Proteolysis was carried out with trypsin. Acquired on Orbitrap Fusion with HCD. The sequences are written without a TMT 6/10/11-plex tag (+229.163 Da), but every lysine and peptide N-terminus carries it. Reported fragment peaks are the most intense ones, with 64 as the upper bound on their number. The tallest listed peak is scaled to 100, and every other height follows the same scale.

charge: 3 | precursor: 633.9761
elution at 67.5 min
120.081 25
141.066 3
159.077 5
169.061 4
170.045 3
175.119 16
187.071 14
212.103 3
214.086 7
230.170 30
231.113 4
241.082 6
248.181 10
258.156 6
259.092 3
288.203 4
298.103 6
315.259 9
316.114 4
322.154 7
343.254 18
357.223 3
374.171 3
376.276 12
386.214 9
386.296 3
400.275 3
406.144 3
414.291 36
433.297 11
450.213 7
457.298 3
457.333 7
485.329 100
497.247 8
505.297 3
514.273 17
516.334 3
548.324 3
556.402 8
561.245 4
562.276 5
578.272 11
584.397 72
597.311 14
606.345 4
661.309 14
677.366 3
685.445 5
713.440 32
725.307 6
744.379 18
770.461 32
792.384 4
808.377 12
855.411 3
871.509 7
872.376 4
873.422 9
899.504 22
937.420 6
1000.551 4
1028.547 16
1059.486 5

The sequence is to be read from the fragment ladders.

For the precursor at m/z 633.9761 in charge state 3+, the neutral mass is 1898.906 Da.

y ions read from the C-terminal end; the starting point is water plus a proton (19.018):
y1 175.119: +156.101 = R
y2 322.154: +147.035 = M(+15.99)
y3 450.213: +128.059 = Q
y4 578.272: +128.059 = Q
y5 725.307: +147.035 = M(+15.99)
y6 872.376: +147.069 = F
Subtracting the last y ion from MH+: 1027.54 = residues left unassigned

Starting from a proton (1.007), the b series reads from the N-terminus:
b1 343.254: +342.247 = L/I with the terminal +229.16
b2 414.291: +71.037 = A
b3 485.329: +71.038 = A
b4 584.397: +99.068 = V
b5 713.440: +129.043 = E
b6 770.461: +57.021 = G
b7 899.504: +129.043 = E
b8 1028.547: +129.043 = E

Result: IAAVEGEEFM[Oxidation]QQM[Oxidation]R, 1898.907 Da (calculated). The steps do not tell L from I, so the letters chosen there are not shown by the ladders.

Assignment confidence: secure
Fragment annotation:
imm F: 120.081
internal EG-CO: 159.077
internal EG-H2O: 169.061
y1: 175.119
internal EG: 187.071
tag ion: 230.170
internal EE-H2O: 241.082
y2-CH4SO: 258.156
internal EE: 259.092
internal EGE-H2O: 298.103
a1: 315.259
internal EGE: 316.114
y2: 322.154
b1: 343.254
y3-CH4SO: 386.214
a2: 386.296
b2: 414.291
y3: 450.213
a3: 457.333
b3: 485.329
y4-CH4SO: 514.273
a4: 556.402
y4-NH3: 561.245
y4: 578.272
b4: 584.397
y5-CH4SO: 661.309
a5: 685.445
b5: 713.440
y5: 725.307
b6: 770.461
y6-CH4SO: 808.377
a7: 871.509
y6: 872.376
b7: 899.504
y7-CH4SO: 937.420
a8: 1000.551
b8: 1028.547